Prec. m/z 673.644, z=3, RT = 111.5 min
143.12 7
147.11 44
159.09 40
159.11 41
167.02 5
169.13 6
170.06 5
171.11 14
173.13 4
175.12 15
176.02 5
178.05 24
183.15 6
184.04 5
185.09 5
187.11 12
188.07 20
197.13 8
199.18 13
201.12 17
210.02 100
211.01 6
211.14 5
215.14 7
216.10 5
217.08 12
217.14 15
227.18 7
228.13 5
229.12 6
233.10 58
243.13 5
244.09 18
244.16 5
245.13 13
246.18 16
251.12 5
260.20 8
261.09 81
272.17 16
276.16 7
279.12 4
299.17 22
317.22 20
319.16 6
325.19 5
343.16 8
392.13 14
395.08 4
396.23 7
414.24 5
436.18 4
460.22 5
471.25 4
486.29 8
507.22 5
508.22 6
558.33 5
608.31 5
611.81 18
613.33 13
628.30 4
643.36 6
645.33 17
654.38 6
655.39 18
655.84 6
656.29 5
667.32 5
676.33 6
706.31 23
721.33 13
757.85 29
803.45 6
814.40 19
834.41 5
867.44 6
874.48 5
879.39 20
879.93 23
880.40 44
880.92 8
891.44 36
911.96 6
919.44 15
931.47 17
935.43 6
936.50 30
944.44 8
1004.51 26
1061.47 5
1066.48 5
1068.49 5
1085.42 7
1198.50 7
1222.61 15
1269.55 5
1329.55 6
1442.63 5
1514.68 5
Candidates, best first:
* MEMLYEGPHDDEAAIAVK 0.99
Mods: none; Formula: C87H135N21O30S2; Explained intensity: 29%; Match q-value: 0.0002; Protein: Eukaryotic translation elongation factor 2 (eEF2, P13060); Position in protein: 355-372; Neutral mass: 2017.910 Da
Assigned peaks:
- y1, 147.11
- y3++, 159.11
- a2, 233.10
- y2, 246.18
- b2, 261.09
- y3, 317.22
- b3, 392.13
- y12++, 611.81
- y13-H2O++, 667.32
- y13++, 676.33
- y14++, 757.85
- y15++, 814.40
- y9, 931.47
- y17++, 944.44
- y12, 1222.61

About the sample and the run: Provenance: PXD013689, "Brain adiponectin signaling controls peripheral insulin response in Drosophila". This one is from Drosophila melanogaster. The sample: material: whole larvae lysate; extract: anti-Myc immunoprecipitation. Digestion: trypsin. Which instrument? Q Exactive.